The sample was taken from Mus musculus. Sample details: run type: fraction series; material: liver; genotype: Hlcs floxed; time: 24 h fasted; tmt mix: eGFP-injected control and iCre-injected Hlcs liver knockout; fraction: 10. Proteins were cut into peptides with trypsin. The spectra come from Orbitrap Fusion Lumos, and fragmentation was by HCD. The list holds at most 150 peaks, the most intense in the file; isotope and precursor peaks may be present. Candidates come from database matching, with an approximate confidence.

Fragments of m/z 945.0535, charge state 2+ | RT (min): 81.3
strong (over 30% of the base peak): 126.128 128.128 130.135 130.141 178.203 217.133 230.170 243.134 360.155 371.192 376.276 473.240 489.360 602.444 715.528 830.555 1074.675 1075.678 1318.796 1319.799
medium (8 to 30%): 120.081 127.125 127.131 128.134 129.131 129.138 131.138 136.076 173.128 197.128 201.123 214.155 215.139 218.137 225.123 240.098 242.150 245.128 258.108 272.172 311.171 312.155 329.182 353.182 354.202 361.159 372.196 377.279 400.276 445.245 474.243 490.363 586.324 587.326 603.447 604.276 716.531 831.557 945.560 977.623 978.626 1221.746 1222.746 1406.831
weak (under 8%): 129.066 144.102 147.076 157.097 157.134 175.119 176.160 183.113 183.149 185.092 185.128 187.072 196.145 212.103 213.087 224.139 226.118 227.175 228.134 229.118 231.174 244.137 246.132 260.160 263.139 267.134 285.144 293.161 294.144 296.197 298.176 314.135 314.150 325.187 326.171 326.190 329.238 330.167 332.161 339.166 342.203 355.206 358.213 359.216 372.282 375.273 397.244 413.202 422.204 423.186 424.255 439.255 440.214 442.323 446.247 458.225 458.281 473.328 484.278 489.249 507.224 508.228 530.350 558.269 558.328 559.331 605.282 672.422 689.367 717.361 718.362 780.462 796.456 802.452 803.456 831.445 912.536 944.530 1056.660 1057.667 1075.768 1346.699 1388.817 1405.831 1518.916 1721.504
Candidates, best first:
  IEQLSPFPFDLLLK[+229.1629] [firm]
Elemental formula: C89[13C]4H146N17[15N]O23 | Calculated monoisotopic mass: 1888.0913 Da | Precursor error: +0.6 ppm | From protein: 2-oxoglutarate dehydrogenase complex component E1 (Ogdh, Q60597) | Species: Mus musculus | Observed mass: 1888.092 Da | Residues whose order the peaks leave open: I1-E2
Explained peaks: y1 376.276 | y7 M+1 1075.678 | y2 489.360 | y7 1074.675 | internal PFD 360.155 | b3 371.192 | y3 602.444 | y4 715.528 | tag ion 230.170 | b2 243.134 | internal PF-CO 217.133 | tag reporter 126.128 | tag reporter 130.141 | tag reporter 130.135 | y5 830.555 | tag reporter 128.128 | internal PFDL 473.240 | y9 1318.796 | immonium F 120.081 | a2 215.139 | y4 M+1 716.531 | internal PF 245.128 | internal EQ 258.108 | tag reporter 128.134 | tag reporter 129.131 | tag reporter 129.138 | tag reporter 131.138 | internal EQ-H2O 240.098 | tag reporter 127.131 | y2 M+1 490.363 | internal LSPF 445.245 | tag reporter 127.125 | y3 M+1 603.447 | y5 M+1 831.557 | internal LS 201.123 | internal PFDL M+1 474.243 | internal QL 242.150 | internal QL-CO 214.155 | y1 M+1 377.279 | y6 977.623 | y8 M+1 1222.746 | internal PFD M+1 361.159 | internal PFDLL 586.324 | internal QLS 329.182 | internal QLS-H2O 311.171 | b3 M+1 372.196 | y8 1221.746 | b2-H2O 225.123 | b3-H2O 353.182 | internal PFDLL M+1 587.326 | y6 M+1 978.626 | internal PFPFD 604.276 | internal LS-CO 173.128 | internal PF-CO M+1 218.137 | internal SP 185.092 | y10 1405.831 | internal SPF-H2O 314.150 | internal FPFD 507.224 | internal SP-CO 157.097 | internal LS-H2O 183.113 | internal PFPFD M+1 605.282 | b2 M+1 244.137 | b4 484.278 | internal FPFD M+1 508.228 | tag ion M+1 231.174 | internal PF M+1 246.132 | internal EQLS 458.225 | internal PFPF 489.249 | internal SPF 332.161 | internal DL 229.118 | internal LSPF M+1 446.247 | internal LL 227.175 | y7-H2O 1056.660 | internal DLL 342.203 | internal LSP 298.176 | y11 1518.916 | internal PFPFDL 717.361 | internal PFPFDL M+1 718.362